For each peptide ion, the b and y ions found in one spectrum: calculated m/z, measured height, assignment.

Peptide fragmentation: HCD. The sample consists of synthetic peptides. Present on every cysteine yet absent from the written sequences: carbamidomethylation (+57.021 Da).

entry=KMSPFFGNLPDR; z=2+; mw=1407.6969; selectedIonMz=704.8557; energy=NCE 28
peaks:
1280.6093,409 y11
1234.5925,91 b11
1149.5687,818 y10
1062.5367,999 y9
1022.5128,91 b9
965.4839,136 y8
818.4155,272 y7
738.3643,45 b6
671.3471,318 y6
614.3256,45 y5
575.2880,318 y10++
531.7720,272 y9++
387.1987,182 y3
347.1747,318 b3
260.1427,182 b2
175.1190,182 y1

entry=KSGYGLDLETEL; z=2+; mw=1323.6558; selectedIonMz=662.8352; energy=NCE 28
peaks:
1193.5685,413 b11
1064.5259,666 b10
963.4782,999 b9
834.4356,453 b8
721.3515,413 b7
606.3246,373 b6
604.3188,27 y5
597.2878,226 b11++
532.7666,226 b10++
493.2405,80 b5
491.2348,53 y4
482.2427,93 b9++
436.2191,133 b4
417.7214,27 b8++
362.1922,400 y3
361.1794,27 b7++
273.1557,27 b3
261.1445,293 y2
216.1343,40 b2
132.1019,546 y1

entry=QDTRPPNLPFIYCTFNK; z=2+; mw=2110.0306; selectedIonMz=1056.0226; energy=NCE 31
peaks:
1703.8210,32 b14
1610.8036,81 y13
1602.7733,32 b13
1442.7427,129 b12
1279.6793,242 b11
1189.5710,177 y9
1166.5953,113 b10
991.9933,161 y16++
982.9698,64 b16++
945.4499,32 y7
934.4798,999 y15++
922.4741,258 b8
832.3658,258 y6
809.3900,81 b7
721.8750,64 b12++
669.3025,161 y5
640.3433,97 b11++
583.8013,97 b10++
510.2671,32 b9++
509.2718,193 y4
501.2416,290 b4
408.2242,177 y3
261.1557,306 y2
244.0928,16 b2
147.1128,32 y1

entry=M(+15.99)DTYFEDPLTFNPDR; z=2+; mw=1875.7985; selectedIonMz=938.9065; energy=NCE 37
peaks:
1513.6958,40 y12
1350.6324,100 y11
1203.5641,90 y10
1074.5215,100 y9
959.4945,999 y8
862.4418,30 y7
749.3577,120 y6
648.3100,110 y5
527.1806,20 b4
501.2416,140 y4
387.1987,240 y3
364.1173,290 b3
290.1459,20 y2
263.0696,759 b2
175.1190,350 y1

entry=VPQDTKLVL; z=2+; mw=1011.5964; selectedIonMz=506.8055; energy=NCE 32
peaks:
913.5353,50 y8
881.5091,20 b8
816.4825,90 y7
782.4407,150 b7
688.4240,90 y6
669.3566,100 b6
573.3970,40 y5
541.2617,20 b5
472.3493,20 y4
457.2713,999 y8++
441.2582,30 b8++
440.2140,10 b4
391.7240,350 b7++
335.1819,30 b6++
325.1870,10 b3
231.1703,140 y2
197.1284,70 b2
132.1019,80 y1

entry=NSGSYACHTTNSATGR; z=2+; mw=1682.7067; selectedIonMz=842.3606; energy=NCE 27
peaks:
1338.5856,230 y12
1175.5222,699 y11
1104.4851,999 y10
944.4544,819 y9
877.3257,310 b8
807.3955,809 y8
785.3392,629 y15++
741.8231,599 y14++
713.3124,320 y13++
706.3478,350 y7
669.7964,310 y12++
552.7462,210 y10++
346.1357,230 b4
333.1881,240 y3
175.1190,100 y1

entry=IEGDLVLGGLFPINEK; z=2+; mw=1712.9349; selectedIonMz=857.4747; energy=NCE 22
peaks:
1471.8156,62 y14
1324.7511,62 b13
1299.7671,62 y12
1186.6830,281 y11
1114.6143,281 b11
1087.6146,905 y10
974.5306,999 y9
967.5459,187 b10
917.5091,281 y8
860.4876,62 y7
854.4618,94 b9
800.9327,31 y15++
797.4404,94 b8
747.4036,312 y6
740.4189,312 b7
736.4114,94 y14++
627.3348,562 b6
600.3351,687 y5
528.2664,156 b5
415.1823,156 b4
390.1983,125 y3
276.1554,31 y2
243.1339,94 b2

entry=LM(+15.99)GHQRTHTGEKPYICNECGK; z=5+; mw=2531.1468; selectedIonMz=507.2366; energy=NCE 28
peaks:
1140.4812,113 y9
1043.4285,57 y8
883.4438,57 b15++
880.3652,151 y7
840.4145,57 b7
826.9017,94 b14++
778.3476,151 y13++
767.2811,999 y6
739.3668,57 b6
727.8238,189 y12++
696.8437,207 b12++
693.3229,170 y17+++
680.6561,151 b17+++
642.6418,189 b16+++
634.7917,94 y10++
632.7962,207 b11++
607.2504,980 y5
589.2983,415 b15+++
570.7443,151 y9++
551.6036,565 b14+++
539.7642,57 b9++
493.2075,396 y4
489.2403,415 b8++
440.6862,57 y7++
384.1442,132 y6++
364.1649,735 y3
360.1785,94 b9+++
326.4960,75 b8+++
261.1267,189 b2
204.1343,339 y2
147.1128,113 y1